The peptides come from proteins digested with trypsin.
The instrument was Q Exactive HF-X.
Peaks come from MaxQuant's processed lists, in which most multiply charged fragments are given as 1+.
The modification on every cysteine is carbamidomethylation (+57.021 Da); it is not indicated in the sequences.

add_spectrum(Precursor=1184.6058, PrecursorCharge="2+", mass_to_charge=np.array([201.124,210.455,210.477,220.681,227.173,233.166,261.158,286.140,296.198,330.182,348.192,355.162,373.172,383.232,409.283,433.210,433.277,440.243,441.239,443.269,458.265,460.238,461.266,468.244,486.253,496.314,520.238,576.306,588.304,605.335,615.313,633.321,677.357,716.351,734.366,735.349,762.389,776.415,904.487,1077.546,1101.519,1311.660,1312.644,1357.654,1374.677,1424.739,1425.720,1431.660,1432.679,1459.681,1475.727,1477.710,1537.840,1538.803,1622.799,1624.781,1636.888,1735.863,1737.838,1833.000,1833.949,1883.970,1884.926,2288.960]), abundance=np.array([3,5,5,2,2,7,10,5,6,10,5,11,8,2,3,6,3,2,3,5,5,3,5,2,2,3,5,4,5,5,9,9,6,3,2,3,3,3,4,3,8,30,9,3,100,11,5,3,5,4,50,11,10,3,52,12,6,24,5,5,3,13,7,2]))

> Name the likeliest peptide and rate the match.
IGDSIFLFTPNCVQVTNSLSR
Confidence: firm

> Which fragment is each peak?
576.31 (y5), 677.36 (y6), 776.42 (y7), 904.49 (y8), 1374.68 (y12), 1475.73 (y13), 1622.80 (y14), 1735.86 (y15), 286.14 (b3), 373.17 (b4), 486.25 (b5), 633.32 (b6), 1357.65 (y12-NH3), 355.16 (b4-H2O), 468.24 (b5-H2O), 615.31 (b6-H2O), 201.12 (internal-SI), 233.17 (internal-IF-CO), 261.16 (internal-IF), 330.18 (internal-SIF-H2O), 348.19 (internal-SIF)

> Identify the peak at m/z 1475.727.
The identity of the m/z 1475.727 peak is y13: the last 13 residues (TPNCVQVTNSLSR), charge 1+.

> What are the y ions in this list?
y5, y6, y7, y8, y12, y13, y14 and y15.

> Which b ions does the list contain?
b3, b4, b5 and b6.

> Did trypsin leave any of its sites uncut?
Missed cleavages: none.